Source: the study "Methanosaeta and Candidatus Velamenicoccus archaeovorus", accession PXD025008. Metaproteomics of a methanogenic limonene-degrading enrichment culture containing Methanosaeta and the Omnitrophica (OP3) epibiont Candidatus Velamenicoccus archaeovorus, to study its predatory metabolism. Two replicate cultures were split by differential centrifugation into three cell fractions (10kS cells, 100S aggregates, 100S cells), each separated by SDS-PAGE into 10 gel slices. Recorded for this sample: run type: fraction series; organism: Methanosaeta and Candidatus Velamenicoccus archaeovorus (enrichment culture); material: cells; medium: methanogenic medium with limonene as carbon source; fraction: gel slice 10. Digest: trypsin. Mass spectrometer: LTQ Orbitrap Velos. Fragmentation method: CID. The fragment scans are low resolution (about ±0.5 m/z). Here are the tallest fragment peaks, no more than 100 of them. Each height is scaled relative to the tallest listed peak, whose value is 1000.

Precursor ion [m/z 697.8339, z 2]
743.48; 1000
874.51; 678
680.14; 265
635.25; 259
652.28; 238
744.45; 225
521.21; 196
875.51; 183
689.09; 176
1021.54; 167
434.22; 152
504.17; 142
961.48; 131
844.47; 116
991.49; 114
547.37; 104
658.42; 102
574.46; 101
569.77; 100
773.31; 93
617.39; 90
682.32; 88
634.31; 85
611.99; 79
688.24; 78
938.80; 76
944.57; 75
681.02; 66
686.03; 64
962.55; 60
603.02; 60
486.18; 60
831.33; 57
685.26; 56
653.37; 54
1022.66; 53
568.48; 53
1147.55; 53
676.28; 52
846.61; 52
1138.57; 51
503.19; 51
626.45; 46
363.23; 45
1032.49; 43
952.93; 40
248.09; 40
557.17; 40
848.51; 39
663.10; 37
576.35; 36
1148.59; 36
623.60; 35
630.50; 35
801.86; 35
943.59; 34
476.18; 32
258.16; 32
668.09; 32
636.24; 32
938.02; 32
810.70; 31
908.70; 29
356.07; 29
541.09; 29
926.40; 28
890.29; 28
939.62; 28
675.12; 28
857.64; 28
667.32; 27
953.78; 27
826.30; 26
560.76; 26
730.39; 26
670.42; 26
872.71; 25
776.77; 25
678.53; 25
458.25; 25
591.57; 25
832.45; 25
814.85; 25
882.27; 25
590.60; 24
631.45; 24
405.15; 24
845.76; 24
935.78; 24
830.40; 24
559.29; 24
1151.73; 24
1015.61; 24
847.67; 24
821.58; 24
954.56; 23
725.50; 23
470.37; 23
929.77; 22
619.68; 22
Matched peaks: 363.23 (y3) | 434.22 (y4) | 547.37 (y5) | 743.48 (y7) | 874.51 (y8) | 1021.54 (y9) | 521.21 (b5) | 652.28 (b6) | 961.48 (b9) | 1032.49 (b10) | 1147.55 (b11) | 725.50 (y7-H2O) | 356.07 (b4-H2O) | 503.19 (b5-H2O) | 504.17 (b5-NH3) | 634.31 (b6-H2O) | 635.25 (b6-NH3) | 830.40 (b8-H2O) | 831.33 (b8-NH3) | 689.09 (p-H2O 2+) | 636.24 (b6-NH3 iso1) | 653.37 (b6 iso1) | 744.45 (y7 iso1) | 832.45 (b8-NH3 iso1) | 875.51 (y8 iso1) | 962.55 (b9 iso1) | 1022.66 (y9 iso1) | 1148.59 (b11 iso1)
Proposed sequence: GDSNFMPVIADTK, probability 99%
Elemental formula: C60H95N15O21S
Theoretical neutral mass: 1393.6548 Da
Precursor error: -1.1 ppm
Matched intensity: 56%
Bonds covered: 7 of 12
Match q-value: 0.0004
Residues whose order the peaks leave open: G1-N4, P7-V8, T12-K13